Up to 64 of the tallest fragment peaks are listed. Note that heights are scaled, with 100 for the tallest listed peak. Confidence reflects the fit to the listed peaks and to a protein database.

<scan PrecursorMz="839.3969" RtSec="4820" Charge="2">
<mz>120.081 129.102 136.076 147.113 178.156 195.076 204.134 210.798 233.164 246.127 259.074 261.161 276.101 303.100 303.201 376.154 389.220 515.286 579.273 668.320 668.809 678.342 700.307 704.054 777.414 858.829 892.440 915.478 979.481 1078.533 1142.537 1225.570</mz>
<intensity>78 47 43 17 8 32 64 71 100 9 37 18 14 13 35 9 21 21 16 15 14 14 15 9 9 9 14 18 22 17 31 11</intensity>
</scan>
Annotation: immonium F = 120.081, y1-H2O+ = 129.102, immonium Y = 136.076, y1+ = 147.113, y2+ = 204.134, a2+ = 233.164, b2+ = 261.161, internal QM[Oxidation] = 276.101, y3+ = 303.201, internal VM[Oxidation]E = 376.154, b3+ = 389.220, y5+ = 579.273, y6+ = 678.342, y12-H2O++ = 700.307, y7+ = 777.414, y8+ = 892.440, y9-CH4SO+ = 915.478, y9+ = 979.481, y10-CH4SO+ = 1078.533, y10+ = 1142.537, y11-CH4SO+ = 1225.570
Potential peptides:
1. FIQM[Oxidation]YSDVVM[Oxidation]EVGK (0.99)
Formula: C74H116N16O24S2; Mass error: +0.2 ppm; Share of listed intensity explained: 72%; Bond coverage: 11 of 13; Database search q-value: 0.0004; Observed mass: 1676.779 Da; Order taken from the database: F1-I2, M10-E11

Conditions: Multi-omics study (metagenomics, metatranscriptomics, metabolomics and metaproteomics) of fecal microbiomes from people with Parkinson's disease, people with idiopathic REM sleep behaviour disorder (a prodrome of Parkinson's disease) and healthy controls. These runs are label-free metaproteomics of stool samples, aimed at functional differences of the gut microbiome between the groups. Sample conditions: organism: human gut metagenome; material: feces. Digested with trypsin. The instrument was Q Exactive HF.